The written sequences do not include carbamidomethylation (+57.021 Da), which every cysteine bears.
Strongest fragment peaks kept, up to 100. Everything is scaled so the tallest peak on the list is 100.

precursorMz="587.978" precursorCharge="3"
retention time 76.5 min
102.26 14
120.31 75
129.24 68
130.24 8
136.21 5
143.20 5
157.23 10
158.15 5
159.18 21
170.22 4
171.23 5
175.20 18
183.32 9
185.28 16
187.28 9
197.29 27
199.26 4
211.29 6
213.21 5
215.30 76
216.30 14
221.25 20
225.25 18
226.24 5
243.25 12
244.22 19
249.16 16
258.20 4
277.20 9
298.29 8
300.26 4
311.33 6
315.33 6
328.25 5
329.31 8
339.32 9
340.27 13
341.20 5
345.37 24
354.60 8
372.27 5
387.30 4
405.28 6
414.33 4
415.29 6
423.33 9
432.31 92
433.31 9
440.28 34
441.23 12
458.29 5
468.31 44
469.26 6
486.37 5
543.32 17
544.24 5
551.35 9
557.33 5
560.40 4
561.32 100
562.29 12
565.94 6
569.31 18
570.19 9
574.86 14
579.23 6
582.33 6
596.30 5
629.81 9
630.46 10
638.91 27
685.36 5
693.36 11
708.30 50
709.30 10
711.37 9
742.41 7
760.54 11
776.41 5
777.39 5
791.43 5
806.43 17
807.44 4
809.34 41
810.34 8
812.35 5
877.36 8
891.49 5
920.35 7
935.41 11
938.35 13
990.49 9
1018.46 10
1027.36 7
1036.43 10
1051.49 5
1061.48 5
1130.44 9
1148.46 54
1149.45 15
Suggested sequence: ELGWKPLETFESGIR, secure
Modifications: none
Matched intensity: 57%
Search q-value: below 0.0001
Neutral mass: 1760.912 Da
Order not fixed by the main ion series: E1-L2, G13-I14
Labelled peaks: {"Imm-F": 120.31, "y1-18": 157.23, "Imm-W": 159.18, "y1": 175.20, "a2": 215.30, "b2": 243.25, "b3": 300.26, "y3-17": 328.25, "y3": 345.37, "y7(2+)": 405.28, "y4-18": 414.33, "y4-17": 415.29, "y4": 432.31, "y4 M+1": 433.31, "b4-18 or b8-18(2+)": 468.31, "b4": 486.37, "y5-18": 543.32, "y5-18 M+1": 544.24, "y5": 561.32, "y5 M+1": 562.29, "y10(2+)": 574.86, "b5-18": 596.30, "y11(2+)": 638.91, "b6-18": 693.36, "y6": 708.30, "b6": 711.37, "y13(2+)": 760.54, "b7-18": 806.43, "b7-18 M+1": 807.44, "y7": 809.34, "y7 M+1": 810.34, "y8": 938.35, "y9": 1051.49, "y10": 1148.46, "y10 M+1": 1149.45}

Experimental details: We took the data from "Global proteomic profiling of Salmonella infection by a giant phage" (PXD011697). The sample was prepared from Salmonella phage SPN3US. Recorded for this sample: material: cells; medium: M9CA medium with glucose. enzyme=trypsin. Source instrument: Orbitrap Fusion Lumos. Expect fragment mass errors of up to 0.5 m/z.